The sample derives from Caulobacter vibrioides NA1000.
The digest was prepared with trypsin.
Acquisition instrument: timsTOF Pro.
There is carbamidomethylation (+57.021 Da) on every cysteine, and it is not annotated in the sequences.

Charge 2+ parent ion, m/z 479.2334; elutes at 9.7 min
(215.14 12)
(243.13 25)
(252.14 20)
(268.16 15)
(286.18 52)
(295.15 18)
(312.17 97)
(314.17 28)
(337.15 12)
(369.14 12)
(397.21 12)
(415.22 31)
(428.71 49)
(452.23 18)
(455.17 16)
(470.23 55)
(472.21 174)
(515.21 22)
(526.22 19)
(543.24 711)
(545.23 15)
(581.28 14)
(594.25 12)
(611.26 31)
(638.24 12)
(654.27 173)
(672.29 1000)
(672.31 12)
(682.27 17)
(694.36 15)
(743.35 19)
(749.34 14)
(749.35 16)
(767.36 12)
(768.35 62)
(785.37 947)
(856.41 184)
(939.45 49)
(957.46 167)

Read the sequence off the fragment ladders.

Charge 2+ and m/z 479.2334 put the neutral mass of the precursor at 956.452 Da.

y series from the C-terminal end, starting value H2O + H+ (19.018):
y2 312.17: +293.15 = maybe H + R; order not shown
y3 472.21: +160.04 = C(+57.02)
y4 543.24: +71.03 = A
y5 672.29: +129.05 = E
y6 785.37: +113.08 = L/I
y7 856.41: +71.04 = A
Spacing between the final y ion and MH+: 101.05 = T

Reading the b ions from the N-terminus, with a proton (1.007) as the start:
b(n) 286.18: +285.17 = a gap, not read here
b(n) 415.22: +129.04 = E

Sequence with mass gaps: TALEAC{293.15}. I and L are not distinguished.

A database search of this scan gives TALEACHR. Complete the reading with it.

HR weighs 293.160, for the gap of 293.15.
Its calculated mass is 956.450 Da, and the precursor gives 956.452.

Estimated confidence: 99%
Annotation: y2 = 312.17 | y3 = 472.21 | y4 = 543.24 | y5 = 672.29 | y6 = 785.37 | y7 = 856.41 | y7(2+) = 428.71 | b3 = 286.18 | b4 = 415.22 | y2-17 = 295.15 | y3-17 = 455.17 | y4-17 = 526.22 | y5-18 = 654.27 | y6-18 = 767.36 | y6-17 = 768.35 | b3-18 = 268.16 | b4-18 = 397.21 | p-18(2+) = 470.23 | p = 957.46 | internal LE-28 = 215.14 | internal LE = 243.13 | internal ALE = 314.17 | internal ACH = 369.14